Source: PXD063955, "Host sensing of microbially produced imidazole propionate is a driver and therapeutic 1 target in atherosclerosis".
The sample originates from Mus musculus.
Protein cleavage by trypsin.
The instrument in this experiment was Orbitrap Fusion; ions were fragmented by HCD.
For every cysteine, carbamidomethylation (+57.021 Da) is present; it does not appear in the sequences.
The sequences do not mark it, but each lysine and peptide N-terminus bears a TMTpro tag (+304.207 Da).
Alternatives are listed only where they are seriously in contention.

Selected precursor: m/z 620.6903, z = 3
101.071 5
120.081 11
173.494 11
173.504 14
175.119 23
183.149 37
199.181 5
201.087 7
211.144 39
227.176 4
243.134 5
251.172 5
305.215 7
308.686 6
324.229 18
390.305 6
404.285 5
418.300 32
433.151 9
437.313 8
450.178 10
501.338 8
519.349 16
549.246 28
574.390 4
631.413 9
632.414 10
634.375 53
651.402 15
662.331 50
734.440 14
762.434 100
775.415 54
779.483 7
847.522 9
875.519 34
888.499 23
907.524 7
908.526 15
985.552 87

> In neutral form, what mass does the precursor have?
The expression (m/z − 1.00728) × 3 evaluates to 1859.049 Da.

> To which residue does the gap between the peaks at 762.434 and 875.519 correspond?
The residue mass of leucine or isoleucine (L/I) is 113.084, which matches the gap of 113.085.

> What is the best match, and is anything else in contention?
- LTDQLPLIIVCDR - 0.99

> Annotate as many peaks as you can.
y1: 175.119
y3: 450.178
y4: 549.246
y5: 662.331
y6: 775.415
y7: 888.499
y8: 985.552
b1: 418.300
b2: 519.349
b3: 634.375
b4: 762.434
b5: 875.519
y3-NH3: 433.151
b2-H2O: 501.338
a1: 390.305
a4: 734.440
a5: 847.522
int(LP-CO): 183.149
int(LI-CO): 199.181
int(LP): 211.144
int(LI): 227.176
int(LPL): 324.229
int(LPLI): 437.313
immonium Q: 101.071
cleaved tag: 305.215

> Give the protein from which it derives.
Clathrin heavy chain 1 (Cltc, Q68FD5), residues 768 to 780; the same sequence is also encoded elsewhere (other genes: 1).

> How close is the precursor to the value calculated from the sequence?
m/z (calc) = 620.6910; error = -1.1 ppm.